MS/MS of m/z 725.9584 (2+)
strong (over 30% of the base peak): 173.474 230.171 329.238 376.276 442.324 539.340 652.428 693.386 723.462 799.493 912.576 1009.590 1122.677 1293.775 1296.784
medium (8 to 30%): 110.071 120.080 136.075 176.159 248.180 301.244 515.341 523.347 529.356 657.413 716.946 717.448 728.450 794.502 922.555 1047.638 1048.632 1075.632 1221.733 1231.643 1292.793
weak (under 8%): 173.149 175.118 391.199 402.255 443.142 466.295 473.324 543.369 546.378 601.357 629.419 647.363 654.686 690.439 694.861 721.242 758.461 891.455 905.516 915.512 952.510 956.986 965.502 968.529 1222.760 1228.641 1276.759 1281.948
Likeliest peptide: (tmt)-VLSQAALYK(tmt) 99%
Modified residues: a TMT 6/10/11-plex tag on the N-terminus and a TMT 6/10/11-plex tag on K9; Molecular formula: C62[13C]8H117N13[15N]2O17; Monoisotopic mass: 1449.8961 Da; Measured neutral mass: 1449.902 Da
What each peak is: 230.171 [tag ion], 1122.677 [y8], 376.276 [y1], 329.238 [b1], 539.340 [y2], 799.493 [b6], 1009.590 [y7], 723.462 [y4], 652.428 [y3], 442.324 [b2], 912.576 [b7], 728.450 [b5], 794.502 [y5], 717.448 [prec-NH3^2], 657.413 [b4], 301.244 [a1], 529.356 [b3], 1075.632 [b8], 922.555 [y6], 136.075 [imm. Y], 716.946 [prec-H2O^2], 1047.638 [a8], 629.419 [a4]

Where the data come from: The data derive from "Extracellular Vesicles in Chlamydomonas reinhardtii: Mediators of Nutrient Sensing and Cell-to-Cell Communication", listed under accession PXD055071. Sample origin: Chlamydomonas reinhardtii. Recorded for this sample: material: extracellular vesicles from culture medium. Protease: trypsin. Fragmentation by HCD; spectra measured on Orbitrap Fusion.